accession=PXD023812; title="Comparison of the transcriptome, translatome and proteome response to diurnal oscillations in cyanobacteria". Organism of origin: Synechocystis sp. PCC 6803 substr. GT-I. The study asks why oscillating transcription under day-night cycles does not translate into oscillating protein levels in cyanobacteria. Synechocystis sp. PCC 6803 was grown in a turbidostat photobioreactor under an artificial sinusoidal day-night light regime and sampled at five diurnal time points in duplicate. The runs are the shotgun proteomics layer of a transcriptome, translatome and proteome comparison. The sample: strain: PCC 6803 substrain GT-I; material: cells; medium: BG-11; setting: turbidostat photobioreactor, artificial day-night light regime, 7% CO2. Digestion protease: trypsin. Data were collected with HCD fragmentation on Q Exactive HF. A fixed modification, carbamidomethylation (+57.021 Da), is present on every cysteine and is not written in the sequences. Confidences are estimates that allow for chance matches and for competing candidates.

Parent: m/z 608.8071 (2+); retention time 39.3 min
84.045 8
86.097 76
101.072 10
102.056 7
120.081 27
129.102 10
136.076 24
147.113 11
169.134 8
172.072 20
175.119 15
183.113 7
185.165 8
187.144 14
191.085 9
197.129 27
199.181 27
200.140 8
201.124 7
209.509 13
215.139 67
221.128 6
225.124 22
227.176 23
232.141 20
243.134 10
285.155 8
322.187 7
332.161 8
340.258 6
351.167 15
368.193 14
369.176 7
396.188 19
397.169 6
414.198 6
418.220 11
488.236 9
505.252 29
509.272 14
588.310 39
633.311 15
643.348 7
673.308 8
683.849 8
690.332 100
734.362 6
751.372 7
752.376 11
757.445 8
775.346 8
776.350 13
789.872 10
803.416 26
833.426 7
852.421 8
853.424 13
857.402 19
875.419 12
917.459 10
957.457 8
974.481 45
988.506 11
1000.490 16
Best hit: ELGNLGQSWGR, probability 0.99
Molecular formula: C52H81N17O17; Monoisotopic mass: 1215.5996 Da; Mass error: +0.0 ppm; Matched intensity: 53%; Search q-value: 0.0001; Protein's organism: Synechocystis sp.; Precursor neutral mass: 1215.600 Da; Order not fixed by the main ion series: E1-L2
Ions assigned: y1+ = 175.119, y2+ = 232.141, y3+ = 418.220, y4+ = 505.252, y5+ = 633.311, y6+ = 690.332, y7+ = 803.416, y8+ = 917.459, y9+ = 974.481, b2+ = 243.134, b4+ = 414.198, y6-NH3+ = 673.308, y9-NH3+ = 957.457, b2-H2O+ = 225.124, b4-H2O+ = 396.188, b4-NH3+ = 397.169, b5-H2O+ = 509.272, a1+ = 102.056, a2+ = 215.139, GN internal = 172.072, LGN internal = 285.155, immonium E-H2O = 84.045, immonium L/I = 86.097, immonium Q = 101.072